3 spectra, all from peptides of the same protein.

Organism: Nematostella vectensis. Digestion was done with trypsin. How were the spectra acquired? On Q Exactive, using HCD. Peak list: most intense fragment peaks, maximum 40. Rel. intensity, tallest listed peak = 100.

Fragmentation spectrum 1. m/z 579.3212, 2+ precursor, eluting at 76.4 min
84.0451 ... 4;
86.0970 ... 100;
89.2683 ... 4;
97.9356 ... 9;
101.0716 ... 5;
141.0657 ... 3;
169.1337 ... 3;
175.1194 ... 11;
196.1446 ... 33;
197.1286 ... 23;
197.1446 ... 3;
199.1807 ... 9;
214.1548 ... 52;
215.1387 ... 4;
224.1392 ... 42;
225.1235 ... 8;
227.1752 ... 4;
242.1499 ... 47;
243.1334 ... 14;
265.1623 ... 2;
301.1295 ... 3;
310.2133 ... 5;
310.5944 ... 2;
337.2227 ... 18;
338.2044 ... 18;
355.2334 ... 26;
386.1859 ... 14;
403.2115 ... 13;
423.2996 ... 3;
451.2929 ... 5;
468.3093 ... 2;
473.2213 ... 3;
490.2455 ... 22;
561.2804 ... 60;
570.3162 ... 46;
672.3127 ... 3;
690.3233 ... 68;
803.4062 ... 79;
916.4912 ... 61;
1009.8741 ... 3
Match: QLIIEASPMR
Posterior probability: 0.99
Other candidates: none close
Interpreted peaks:
  84.0451 immonium E-H2O
  86.0970 immonium L/I
  101.0716 a1
  175.1194 y1
  199.1807 int(LI-CO)
  214.1548 a2
  215.1387 int(IE-CO)
  224.1392 b2-H2O
  225.1235 b2-NH3
  227.1752 int(LI)
  242.1499 b2
  243.1334 int(IE)
  337.2227 b3-H2O
  338.2044 b3-NH3
  355.2334 b3
  386.1859 y3-NH3
  403.2115 y3
  451.2929 b4-NH3
  473.2213 y4-NH3
  490.2455 y4
  561.2804 y5
  570.3162 p-H2O^2+
  672.3127 y6-H2O
  690.3233 y6
  803.4062 y7
  916.4912 y8

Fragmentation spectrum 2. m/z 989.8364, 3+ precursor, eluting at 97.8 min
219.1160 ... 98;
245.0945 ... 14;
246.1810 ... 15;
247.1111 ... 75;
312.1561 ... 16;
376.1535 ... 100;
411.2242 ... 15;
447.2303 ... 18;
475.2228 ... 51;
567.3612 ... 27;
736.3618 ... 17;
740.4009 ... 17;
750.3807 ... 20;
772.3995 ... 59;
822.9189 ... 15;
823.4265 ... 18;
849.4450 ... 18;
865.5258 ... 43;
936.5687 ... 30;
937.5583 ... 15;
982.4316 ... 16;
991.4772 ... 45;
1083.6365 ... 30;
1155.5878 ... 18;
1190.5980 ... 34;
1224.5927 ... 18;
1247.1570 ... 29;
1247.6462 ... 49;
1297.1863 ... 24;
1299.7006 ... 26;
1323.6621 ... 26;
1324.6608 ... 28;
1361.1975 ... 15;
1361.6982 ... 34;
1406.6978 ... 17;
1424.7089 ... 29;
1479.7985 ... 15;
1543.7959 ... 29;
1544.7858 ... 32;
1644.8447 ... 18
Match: M(+15.99)VEVLAEEAHVVTPM(+15.99)SEFAGQIHAIVK
Posterior probability: 0.98
Other candidates: none close
Interpreted peaks:
  219.1160 a2
  245.0945 int(PM(+15.99))
  246.1810 y2
  247.1111 b2
  312.1561 b3-CH4SO
  376.1535 b3
  411.2242 b4-CH4SO
  447.2303 a4
  475.2228 b4
  567.3612 y5
  740.4009 y14-CH4SO^2+
  772.3995 y14^2+
  822.9189 y15^2+
  823.4265 y15^2+ isotope
  865.5258 y8
  936.5687 y9
  1083.6365 y10
  1190.5980 y22^2+
  1224.5927 b11
  1299.7006 y12
  1323.6621 b12
  1324.6608 b12 isotope
  1361.1975 y25^2+
  1361.6982 y25^2+ isotope
  1406.6978 b13-H2O
  1424.7089 b13
  1479.7985 y14-CH4SO
  1543.7959 y14
  1644.8447 y15

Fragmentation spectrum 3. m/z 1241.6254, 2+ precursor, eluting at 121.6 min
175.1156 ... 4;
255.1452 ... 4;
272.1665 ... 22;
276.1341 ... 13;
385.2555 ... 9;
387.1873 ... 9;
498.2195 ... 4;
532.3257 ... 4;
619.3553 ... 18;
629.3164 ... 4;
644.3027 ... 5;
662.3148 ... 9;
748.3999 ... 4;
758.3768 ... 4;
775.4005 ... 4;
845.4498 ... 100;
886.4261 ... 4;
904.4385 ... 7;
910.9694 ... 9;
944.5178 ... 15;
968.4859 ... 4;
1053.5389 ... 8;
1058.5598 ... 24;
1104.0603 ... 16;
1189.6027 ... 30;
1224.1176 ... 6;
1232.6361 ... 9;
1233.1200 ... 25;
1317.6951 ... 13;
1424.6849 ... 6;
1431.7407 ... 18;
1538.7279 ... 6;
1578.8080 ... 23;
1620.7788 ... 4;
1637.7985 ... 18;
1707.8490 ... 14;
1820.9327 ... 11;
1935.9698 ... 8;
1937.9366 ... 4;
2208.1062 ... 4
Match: FQTGLDLEFNKMNVPESFLPR
Posterior probability: 0.99
Other candidates: none close
Interpreted peaks:
  255.1452 y2-NH3
  276.1341 b2
  385.2555 y3
  387.1873 int(TGLD)
  532.3257 y4
  619.3553 y5
  644.3027 b6-H2O
  662.3148 b6
  748.3999 y6
  758.3768 b7-NH3
  775.4005 b7
  845.4498 y7
  886.4261 b8-H2O
  904.4385 b8
  910.9694 y15^2+
  944.5178 y8
  968.4859 y16^2+
  1053.5389 y18^2+
  1058.5598 y9
  1104.0603 y19^2+
  1189.6027 y10
  1233.1200 p-NH3^2+
  1317.6951 y11
  1424.6849 b12
  1431.7407 y12
  1538.7279 b13
  1578.8080 y13
  1620.7788 b14-NH3
  1637.7985 b14
  1707.8490 y14
  1820.9327 y15
  1935.9698 y16

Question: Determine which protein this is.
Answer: Vitellogenin (NEMVEDRAFT_v1g205229, A7S177).

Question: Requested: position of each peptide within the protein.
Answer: MVEVLAEEAHVVTPMSEFAGQIHAIVK (308-334), FQTGLDLEFNKMNVPESFLPR (724-744), QLIIEASPMR (1163-1172).

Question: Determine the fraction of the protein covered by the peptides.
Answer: 58 of 1488 residues (4%).